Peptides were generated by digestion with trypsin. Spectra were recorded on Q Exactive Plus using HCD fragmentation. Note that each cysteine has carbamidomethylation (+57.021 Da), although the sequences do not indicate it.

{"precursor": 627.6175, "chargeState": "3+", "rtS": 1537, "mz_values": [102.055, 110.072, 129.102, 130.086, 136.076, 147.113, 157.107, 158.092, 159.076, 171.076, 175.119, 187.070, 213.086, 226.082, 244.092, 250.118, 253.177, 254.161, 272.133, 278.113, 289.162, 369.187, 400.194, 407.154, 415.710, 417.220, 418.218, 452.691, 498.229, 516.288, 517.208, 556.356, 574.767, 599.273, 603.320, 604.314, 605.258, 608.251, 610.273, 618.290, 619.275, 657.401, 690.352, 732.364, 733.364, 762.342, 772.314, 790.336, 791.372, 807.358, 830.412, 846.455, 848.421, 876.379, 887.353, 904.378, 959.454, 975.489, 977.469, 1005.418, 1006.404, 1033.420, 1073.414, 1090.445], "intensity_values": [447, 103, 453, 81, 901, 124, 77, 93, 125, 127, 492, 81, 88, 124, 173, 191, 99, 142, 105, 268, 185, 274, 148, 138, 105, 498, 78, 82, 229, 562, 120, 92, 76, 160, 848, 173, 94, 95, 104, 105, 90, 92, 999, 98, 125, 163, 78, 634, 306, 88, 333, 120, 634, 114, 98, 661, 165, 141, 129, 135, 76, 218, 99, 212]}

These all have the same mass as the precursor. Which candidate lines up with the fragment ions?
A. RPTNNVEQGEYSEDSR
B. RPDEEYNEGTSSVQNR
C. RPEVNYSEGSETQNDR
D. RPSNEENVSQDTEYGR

Chosen: B (RPDEEYNEGTSSVQNR).

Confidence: 0.99
Fragment assignments: y(1) +R at 175.119 | y(2) +N at 289.162 | y(3) +Q at 417.220 | y(4) +V at 516.288 | y(5) +S at 603.320 | y(6) +S at 690.352 | y(8) +GT at 848.421 | y(9) +E at 977.469 | b(2) +RP at 254.161 | b(3) +D at 369.187 | b(4) +E at 498.229 | b(6) +EY at 790.336 | b(7) +N at 904.378 | b(7)++ at 452.691 | b(8) +E at 1033.420 | b(9) +G at 1090.445 | y(1)-H2O at 157.107 | y(1)-NH3 at 158.092 | y(2)-NH3 at 272.133 | y(3)-NH3 at 400.194 | y(8)-H2O at 830.412 | y(8)-H2O++ at 415.710 | y(9)-H2O at 959.454 | y(11)-NH3++ at 619.275 | b(7)-NH3 at 887.353 | b(9)-NH3 at 1073.414 | a(6) at 762.342 | a(7) at 876.379 | internal GT at 159.076 | internal EG at 187.070 | internal PD at 213.086 | internal NE-H2O at 226.082 | internal NE at 244.092 | internal YN-CO at 250.118 | internal YN at 278.113 | internal EYN at 407.154 | imm. E at 102.055 | imm. Y at 136.076